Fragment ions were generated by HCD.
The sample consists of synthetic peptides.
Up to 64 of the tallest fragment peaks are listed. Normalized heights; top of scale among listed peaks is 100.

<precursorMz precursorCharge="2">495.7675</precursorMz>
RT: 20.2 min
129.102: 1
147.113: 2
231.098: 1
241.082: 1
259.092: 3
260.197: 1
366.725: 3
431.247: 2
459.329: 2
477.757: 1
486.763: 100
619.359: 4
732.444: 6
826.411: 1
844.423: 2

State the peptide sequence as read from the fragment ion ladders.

Precursor at m/z 495.7675 and 2+, hence neutral mass 989.520 Da.

y ladder, read from the C-terminal end, beginning with water plus a proton (19.018):
y1 147.113: +128.095 = K
y2 260.197: +113.084 = L/I
y4 459.329: +199.132 = a mass that would fit A + K
y5 619.359: +160.030 = C(+57.02)
y6 732.444: +113.085 = L/I
Spacing between the final y ion and MH+: 258.08 = perhaps E + E

From a start of one proton (1.007), the b ions read from the N-terminal end:
b2 259.092: +258.085 = perhaps E + E
b 844.423: +585.331 = unidentified residues
(MH+ - H2O) less the final b ion: 128.09 = K

The steps fix <gap 258.085>LC(cam)<gap 199.132>LK, where a mass stands for residues that they leave open. Each L may be isoleucine.

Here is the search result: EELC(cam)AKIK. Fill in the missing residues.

258.085: EE, 258.085 by calculation
199.132: AK, 199.132 by calculation
Total: 989.522 Da calculated, 989.520 Da from the precursor.

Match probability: 99%
Identified fragments: 147.11 = y1; 260.20 = y2; 459.33 = y4; 619.36 = y5; 732.44 = y6; 366.73 = y6++; 431.25 = y7++; 259.09 = b2; 844.42 = b7; 129.10 = y1-H2O; 241.08 = b2-H2O; 826.41 = b7-H2O; 231.10 = a2; 486.76 = p-H2O++